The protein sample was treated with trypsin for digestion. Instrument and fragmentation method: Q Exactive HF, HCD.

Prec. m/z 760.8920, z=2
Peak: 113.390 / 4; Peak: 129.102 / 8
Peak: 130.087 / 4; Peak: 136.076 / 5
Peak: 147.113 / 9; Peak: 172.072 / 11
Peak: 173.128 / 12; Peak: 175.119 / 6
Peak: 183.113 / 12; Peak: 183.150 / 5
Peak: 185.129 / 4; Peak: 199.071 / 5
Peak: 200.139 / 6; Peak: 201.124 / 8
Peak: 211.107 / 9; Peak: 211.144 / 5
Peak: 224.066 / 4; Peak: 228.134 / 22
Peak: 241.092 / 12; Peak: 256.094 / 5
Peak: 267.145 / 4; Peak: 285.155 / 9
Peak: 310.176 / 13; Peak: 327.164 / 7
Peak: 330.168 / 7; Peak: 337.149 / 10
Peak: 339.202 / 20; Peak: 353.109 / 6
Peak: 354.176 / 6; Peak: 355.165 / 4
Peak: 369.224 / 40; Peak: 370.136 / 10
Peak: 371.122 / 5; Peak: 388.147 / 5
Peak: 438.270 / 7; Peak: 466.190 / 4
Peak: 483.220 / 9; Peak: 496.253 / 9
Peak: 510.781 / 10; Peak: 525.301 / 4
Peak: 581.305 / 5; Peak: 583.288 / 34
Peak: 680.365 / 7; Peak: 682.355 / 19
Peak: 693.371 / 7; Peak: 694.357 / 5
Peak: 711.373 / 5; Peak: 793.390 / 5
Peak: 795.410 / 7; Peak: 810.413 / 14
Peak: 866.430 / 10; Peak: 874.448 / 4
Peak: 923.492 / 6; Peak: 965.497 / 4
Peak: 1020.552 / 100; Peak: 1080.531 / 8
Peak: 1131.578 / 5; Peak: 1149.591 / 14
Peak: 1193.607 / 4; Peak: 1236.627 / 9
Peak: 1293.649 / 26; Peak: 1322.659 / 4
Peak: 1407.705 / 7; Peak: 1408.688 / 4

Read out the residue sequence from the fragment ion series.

The precursor has m/z 760.8920 and charge 2+, which gives a neutral mass of 1519.769 Da.

Start at 19.018 (water plus a proton) and follow the y series from the C-terminus:
y1 147.113: +128.095 = K
y2 310.176: +163.063 = Y
y3 496.253: +186.077 = W
y4 583.288: +87.035 = S
y5 682.355: +99.067 = V
y6 810.413: +128.058 = Q
y7 923.492: +113.079 = L/I
y8 1020.552: +97.060 = P
y9 1149.591: +129.039 = E
y10 1236.627: +87.036 = S
y11 1293.649: +57.022 = G
From the last y ion up to MH+: 227.13 = a gap, perhaps A + R, or L/I + N, or Q + V

Take a proton (1.007) as the start and read the b series from the N-terminus:
b2 228.134: +227.127 = a gap, perhaps A + R, or L/I + N, or Q + V
b3 285.155: +57.021 = G
b? 711.373: +426.218 = a stretch that the mass alone does not identify

Together the steps give [227.127]GSEPLQVSWYK, with each open stretch written as its mass. I and L are not distinguished.

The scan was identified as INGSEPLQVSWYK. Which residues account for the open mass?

The gap of 227.127 is IN, calculated 227.127.
Calculated mass 1519.767 Da; observed 1519.769 Da.

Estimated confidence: 0.99
Fragment assignments: y1 147.113 | y2 310.176 | y3 496.253 | y4 583.288 | y5 682.355 | y6 810.413 | y7 923.492 | y8 1020.552 | y8(2+) 510.781 | y9 1149.591 | y10 1236.627 | y11 1293.649 | b2 228.134 | b3 285.155 | b7 711.373 | y1-H2O 129.102 | y1-NH3 130.087 | y6-NH3 793.390 | y9-H2O 1131.578 | b2-NH3 211.107 | b3-H2O 267.145 | b4-H2O 354.176 | b4-NH3 355.165 | b5-H2O 483.220 | b11-H2O 1193.607 | a2 200.139 | int NG 172.072 | int PL-CO 183.150 | int PL 211.144 | int PLQ 339.202 | int NGSE 388.147 | int PLQV 438.270 | int PLQVS 525.301 | imm(Y) 136.076